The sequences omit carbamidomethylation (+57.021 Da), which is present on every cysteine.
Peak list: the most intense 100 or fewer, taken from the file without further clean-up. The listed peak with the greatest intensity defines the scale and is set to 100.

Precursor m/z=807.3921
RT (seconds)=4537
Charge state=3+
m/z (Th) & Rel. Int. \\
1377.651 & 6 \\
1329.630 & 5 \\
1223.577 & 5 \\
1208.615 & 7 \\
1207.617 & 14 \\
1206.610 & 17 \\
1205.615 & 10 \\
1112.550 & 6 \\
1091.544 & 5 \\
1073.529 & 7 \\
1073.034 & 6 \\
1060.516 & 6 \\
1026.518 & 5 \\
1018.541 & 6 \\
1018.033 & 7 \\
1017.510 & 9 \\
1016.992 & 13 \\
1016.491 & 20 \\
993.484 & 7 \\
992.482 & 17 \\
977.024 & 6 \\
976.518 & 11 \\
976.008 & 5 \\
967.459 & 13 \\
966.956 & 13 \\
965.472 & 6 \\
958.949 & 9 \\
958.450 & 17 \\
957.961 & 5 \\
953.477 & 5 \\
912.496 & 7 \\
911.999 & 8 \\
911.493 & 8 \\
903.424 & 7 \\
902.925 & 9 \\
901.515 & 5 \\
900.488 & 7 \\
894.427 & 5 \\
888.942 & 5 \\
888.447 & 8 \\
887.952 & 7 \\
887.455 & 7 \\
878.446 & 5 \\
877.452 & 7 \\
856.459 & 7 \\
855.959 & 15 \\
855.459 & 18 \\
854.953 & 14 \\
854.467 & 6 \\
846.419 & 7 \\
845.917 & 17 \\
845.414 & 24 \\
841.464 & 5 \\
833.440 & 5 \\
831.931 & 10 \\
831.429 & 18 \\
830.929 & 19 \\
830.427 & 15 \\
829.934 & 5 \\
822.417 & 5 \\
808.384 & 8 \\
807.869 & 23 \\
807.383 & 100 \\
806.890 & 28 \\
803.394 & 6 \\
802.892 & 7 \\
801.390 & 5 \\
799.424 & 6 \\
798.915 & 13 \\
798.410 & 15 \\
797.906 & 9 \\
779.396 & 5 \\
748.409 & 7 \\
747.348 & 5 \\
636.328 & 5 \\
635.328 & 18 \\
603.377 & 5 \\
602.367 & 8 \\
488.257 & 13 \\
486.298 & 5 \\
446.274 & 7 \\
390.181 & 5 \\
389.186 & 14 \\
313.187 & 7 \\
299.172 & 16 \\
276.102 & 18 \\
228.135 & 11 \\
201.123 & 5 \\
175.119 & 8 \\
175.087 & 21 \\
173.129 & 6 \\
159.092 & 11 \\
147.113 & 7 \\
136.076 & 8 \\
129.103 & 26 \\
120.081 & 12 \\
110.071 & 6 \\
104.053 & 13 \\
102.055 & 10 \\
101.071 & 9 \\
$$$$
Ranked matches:
1) SGMLVQDPSKGNDVDEIFNQAR | 99%
PTMs: none | Molecular formula: C101H162N30O37S | Monoisotopic mass: 2419.1438 Da | Matched intensity: 34% | Cleavages seen: 13 of 21 | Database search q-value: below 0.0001 | Order taken from the database: S1-M3, P8-K10, G11-D13, N19-A21
Identified fragments:
| m/z | ion |
|---|---|
| 101.071 | Imm-Q |
| 102.055 | Imm-E |
| 104.053 | Imm-M |
| 120.081 | Imm-F |
| 175.119 | y1 |
| 276.102 | b3 |
| 313.187 | internal PSK |
| 389.186 | b4 |
| 390.181 | internal FNQ |
| 488.257 | b5 |
| 635.328 | y5 |
| 636.328 | y5 M+1 |
| 748.409 | y6 |
| 801.390 | prec-H2O³⁺ |
| 845.414 | y15²⁺ |
| 845.917 | y15²⁺ M+1 |
| 846.419 | y15²⁺ M+2 |
| 877.452 | y7 |
| 894.427 | y16-NH3²⁺ |
| 902.925 | y16²⁺ |
| 903.424 | y16²⁺ M+1 |
| 957.961 | b18-H2O²⁺ |
| 958.450 | b18-NH3²⁺ |
| 958.949 | b18-NH3²⁺ M+1 |
| 966.956 | b18²⁺ |
| 967.459 | b18²⁺ M+1 |
| 992.482 | y8 |
| 993.484 | y8 M+1 |
| 1016.491 | y18²⁺ |
| 1016.992 | y18²⁺ M+1 |
| 1073.034 | y19²⁺ |
| 1073.529 | y19²⁺ M+1 |
| 1091.544 | y9 |
| 1329.630 | b13 |
| 1377.651 | y12 |

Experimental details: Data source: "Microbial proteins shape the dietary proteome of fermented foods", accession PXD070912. The sample: material: tempeh; extract: SDS lysate, S-Trap tryptic peptides. The sample was digested using trypsin. Instrument and fragmentation method: Orbitrap Exploris 480, HCD.